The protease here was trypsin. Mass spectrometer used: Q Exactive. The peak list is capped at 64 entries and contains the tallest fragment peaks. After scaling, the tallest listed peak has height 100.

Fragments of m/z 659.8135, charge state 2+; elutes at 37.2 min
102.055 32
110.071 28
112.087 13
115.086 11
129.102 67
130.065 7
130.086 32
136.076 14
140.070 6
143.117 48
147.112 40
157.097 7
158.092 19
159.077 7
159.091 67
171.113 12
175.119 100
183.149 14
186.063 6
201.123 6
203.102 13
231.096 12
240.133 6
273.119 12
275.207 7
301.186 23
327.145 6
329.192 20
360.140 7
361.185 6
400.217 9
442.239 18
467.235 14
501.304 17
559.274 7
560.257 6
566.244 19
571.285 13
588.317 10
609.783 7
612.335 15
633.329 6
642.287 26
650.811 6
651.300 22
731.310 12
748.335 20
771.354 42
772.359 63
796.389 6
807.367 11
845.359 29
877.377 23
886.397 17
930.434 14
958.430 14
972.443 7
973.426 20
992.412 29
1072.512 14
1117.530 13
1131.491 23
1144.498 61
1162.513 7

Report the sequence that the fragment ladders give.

Precursor at m/z 659.8135 and 2+, hence neutral mass 1317.612 Da.

y series read C-terminus first; origin at water plus a proton (19.018):
y1 175.119: +156.101 = R
y(n) 361.185: +186.066 = a gap (could be W, or A + D, or E + G, in either order)
y(n) 588.317: +227.132 = a gap (could be A + R, or L/I + N, or Q + V, in either order)
y(n) 748.335: +160.018 = C(+57.02)
y(n) 877.377: +129.042 = E
y(n) 992.412: +115.035 = D
From the last y ion to the whole peptide (MH+): 326.21 = a gap, left open

The b-ion series, read from the N-terminus, with a start of 1.007 (one proton):
b2 171.113: +170.106 = a gap (could be A + V, or G + L/I, in either order)
b4 442.239: +271.126 = a gap (could be D + R, in either order)
b5 571.285: +129.046 = E
b6 731.310: +160.025 = C(+57.02)
b7 845.359: +114.049 = N
b8 958.430: +113.071 = L/I
b(n) 1144.498: +186.068 = a gap (could be W, or A + D, or E + G, in either order)
Going from the last b ion to the whole peptide (MH+ minus water): 156.11 = R

Between the cleavages of b 171.113 and y 992.412, by the precursor mass: 156.10 = R

Sequence with mass gaps: <170.106>RDEC(cam)NL<186.068>R. L = Leu or Ile.

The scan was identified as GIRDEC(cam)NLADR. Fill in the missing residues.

170.106 Da is GI, whose residues add up to 170.106.
186.068 Da is AD, whose residues add up to 186.064.
Total: 1317.610 Da calculated, 1317.612 Da from the precursor.

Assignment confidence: very strong, 99%
Ion assignments:
- 102.055: immonium E
- 112.087: immonium R-NH3
- 143.117: a2
- 158.092: y1-NH3
- 171.113: b2
- 175.119: y1
- 273.119: y2-NH3
- 361.185: y3
- 442.239: b4
- 566.244: y9-NH3++
- 571.285: b5
- 588.317: y5
- 650.811: p-H2O++
- 651.300: p-NH3++
- 731.310: b6
- 748.335: y6
- 845.359: b7
- 877.377: y7
- 958.430: b8
- 992.412: y8
- 1131.491: y9-NH3
- 1144.498: b10